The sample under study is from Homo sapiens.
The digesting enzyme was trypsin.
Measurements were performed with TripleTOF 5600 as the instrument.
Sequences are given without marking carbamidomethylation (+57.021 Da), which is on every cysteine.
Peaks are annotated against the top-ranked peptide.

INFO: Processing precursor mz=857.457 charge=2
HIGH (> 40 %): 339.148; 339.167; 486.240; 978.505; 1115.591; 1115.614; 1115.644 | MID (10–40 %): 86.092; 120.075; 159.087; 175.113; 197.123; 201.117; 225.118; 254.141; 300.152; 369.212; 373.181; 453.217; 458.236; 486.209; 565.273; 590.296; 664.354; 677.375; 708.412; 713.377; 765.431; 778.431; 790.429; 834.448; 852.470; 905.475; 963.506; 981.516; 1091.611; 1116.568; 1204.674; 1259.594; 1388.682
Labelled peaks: 677.375 y(7) | 905.475 y(9) | 1115.614 y(11) | 339.167 b(3) | 486.240 b(4)
Assignment: [Gln->pyro-Glu]-QLNFIPIDLGSLSSAR [90%]
Molecular formula: C77H124N20O24 | Theoretical neutral mass: 1712.9097 Da | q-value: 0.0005 | Protein match: Metalloreductase STEAP2 (STEAP2, Q8NFT2) | Organism: Homo sapiens | Precursor neutral mass: 1712.899 Da | Residues whose order the peaks leave open: Q1-N3, P6-I7, D8-L9, G10-R16